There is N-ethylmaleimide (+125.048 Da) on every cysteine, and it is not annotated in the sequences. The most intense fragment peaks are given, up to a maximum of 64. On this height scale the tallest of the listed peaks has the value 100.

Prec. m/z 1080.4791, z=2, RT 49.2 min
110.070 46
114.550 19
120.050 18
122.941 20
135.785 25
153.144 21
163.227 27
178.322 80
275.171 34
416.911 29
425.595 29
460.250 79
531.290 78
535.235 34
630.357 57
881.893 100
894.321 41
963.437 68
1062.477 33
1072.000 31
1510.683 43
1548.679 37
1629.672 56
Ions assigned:
275.171 y3
460.250 y6
531.290 y7
630.357 y8
1510.683 y16
881.893 y18^2+
963.437 y19^2+
535.235 b4
894.321 b7
1629.672 b14
110.070 immonium H
Potential peptides: {"AYYHDEDESSFSVVAGGAAGK": "probable, 90%"}
Modifications: none | Molecular formula: C94H134N24O35 | Calculated mass: 2158.9443 Da | Error: -0.3 ppm | Explained intensity: 63% | Peptide ends: one end was not made by the enzyme | Order taken from the database: A1-Y2, E6-D7, E8-V13, G16-A18, A19-K21

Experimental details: Species listed for the study: Yarrowia lipolytica and Rhodotorula toruloides. Conditions of this sample: strain: IFO0880; material: cells; method: label-free data-dependent acquisition, Orbitrap Fusion Lumos. For digestion, trypsin was used. Spectra were acquired by HCD fragmentation.